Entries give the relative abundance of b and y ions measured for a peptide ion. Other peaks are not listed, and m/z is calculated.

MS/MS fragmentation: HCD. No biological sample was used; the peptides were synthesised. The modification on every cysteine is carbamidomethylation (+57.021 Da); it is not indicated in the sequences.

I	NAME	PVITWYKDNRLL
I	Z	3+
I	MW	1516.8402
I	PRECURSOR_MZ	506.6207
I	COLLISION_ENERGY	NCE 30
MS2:
(197.128,43) = b2
(310.213,9) = b3
(379.730,10) = y6²⁺
(411.260,7) = b4
(461.261,6) = y7²⁺
(515.330,20) = y4
(554.301,20) = y8²⁺
(604.825,54) = y9²⁺
(630.357,37) = y5
(661.367,100) = y10²⁺
(710.901,47) = y11²⁺
(758.452,32) = y6
(921.515,26) = y7
(1107.595,10) = y8
(1208.642,6) = y9
END

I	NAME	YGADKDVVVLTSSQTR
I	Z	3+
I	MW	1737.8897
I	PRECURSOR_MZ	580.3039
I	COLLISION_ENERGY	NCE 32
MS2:
(175.119,5) = y1
(221.092,6) = b2
(276.167,4) = y2
(292.129,2) = b3
(340.172,3) = y6²⁺
(375.177,3) = b7²⁺
(396.714,1) = y7²⁺
(404.225,6) = y3
(407.156,4) = b4
(424.711,6) = b8²⁺
(474.245,5) = b9²⁺
(491.257,28) = y4
(535.251,5) = b5
(578.289,63) = y5
(581.311,2) = b11²⁺
(650.278,7) = b6
(679.337,100) = y6
(749.346,32) = b7
(788.420,1) = y15²⁺
(792.421,45) = y7
(848.415,58) = b8
(891.489,14) = y8
(947.483,33) = b9
(990.558,1) = y9
(1060.567,3) = b10
END

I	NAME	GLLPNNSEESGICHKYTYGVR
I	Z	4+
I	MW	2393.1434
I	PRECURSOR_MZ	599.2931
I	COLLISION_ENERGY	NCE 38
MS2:
(171.113,47) = b2
(175.119,35) = y1
(274.187,2) = y2
(284.197,11) = b3
(331.209,21) = y3
(443.743,2) = y7²⁺
(494.272,25) = y4
(512.272,20) = y8²⁺
(592.287,37) = y9²⁺
(595.320,42) = y5
(609.336,2) = b6
(648.830,8) = y10²⁺
(677.340,31) = y11²⁺
(704.325,7) = y18³⁺
(720.856,54) = y12²⁺
(758.383,100) = y6
(785.378,22) = y13²⁺
(849.899,16) = y14²⁺
(886.478,69) = y7
(893.415,25) = y15²⁺
(950.436,15) = y16²⁺
(950.947,17) = b17²⁺
(1007.458,15) = y17²⁺
(1023.537,39) = y8
(1183.568,31) = y9
(1296.652,3) = y10
(1353.673,4) = y11
(1440.705,3) = y12
(1569.748,3) = y13
END

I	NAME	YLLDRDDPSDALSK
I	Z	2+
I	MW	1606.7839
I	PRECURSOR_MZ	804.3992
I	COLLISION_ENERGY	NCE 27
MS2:
(147.113,17) = y1
(234.145,58) = y2
(277.155,9) = b2
(347.229,15) = y3
(390.239,1) = b3
(418.266,34) = y4
(505.266,3) = b4
(533.293,4) = y5
(552.270,18) = y10²⁺
(595.770,19) = b10²⁺
(620.325,1) = y6
(631.288,23) = b11²⁺
(661.367,2) = b5
(666.326,6) = y12²⁺
(687.830,4) = b12²⁺
(717.378,85) = y7
(722.868,4) = y13²⁺
(731.346,6) = b13²⁺
(776.394,11) = b6
(832.405,7) = y8
(891.421,100) = b7
(947.432,2) = y9
(988.473,1) = b8
(1075.505,2) = b9
(1103.533,3) = y10
(1190.532,33) = b10
(1218.560,2) = y11
(1261.570,24) = b11
(1331.644,3) = y12
(1374.654,31) = b12
(1461.686,12) = b13
END

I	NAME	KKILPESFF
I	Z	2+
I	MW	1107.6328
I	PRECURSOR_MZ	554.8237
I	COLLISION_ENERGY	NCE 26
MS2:
(166.086,64) = y1
(257.197,12) = b2
(313.155,39) = y2
(370.281,19) = b3
(398.750,13) = b7²⁺
(400.187,8) = y3
(472.284,100) = b8²⁺
(483.365,89) = b4
(529.229,2) = y4
(580.418,4) = b5
(626.282,92) = y5
(709.461,18) = b6
(739.366,17) = y6
(796.493,44) = b7
(852.450,2) = y7
(943.561,51) = b8
(980.545,6) = y8
END

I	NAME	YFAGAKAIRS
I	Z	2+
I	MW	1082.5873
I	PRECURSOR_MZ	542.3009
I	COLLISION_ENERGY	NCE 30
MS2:
(311.139,42) = b2
(351.716,12) = y7²⁺
(375.235,4) = y3
(382.176,8) = b3
(387.235,75) = y8²⁺
(446.272,17) = y4
(460.769,62) = y9²⁺
(489.780,4) = b9²⁺
(574.367,21) = y5
(645.404,8) = y6
(702.426,46) = y7
(773.463,100) = y8
(920.531,8) = y9
END

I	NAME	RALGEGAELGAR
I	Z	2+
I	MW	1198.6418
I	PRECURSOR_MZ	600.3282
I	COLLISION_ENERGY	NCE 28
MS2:
(175.119,49) = y1
(228.146,6) = b2
(303.178,4) = y3
(341.230,4) = b3
(392.701,5) = b8²⁺
(398.251,5) = b4
(416.262,100) = y4
(449.243,6) = b9²⁺
(477.754,13) = b10²⁺
(513.272,4) = b11²⁺
(527.294,38) = b5
(584.315,4) = b6
(655.352,11) = b7
(673.363,38) = y7
(784.395,84) = b8
(802.405,4) = y8
(859.427,9) = y9
(897.479,22) = b9
(954.500,16) = b10
(1025.537,33) = b11
(1043.548,32) = y11
END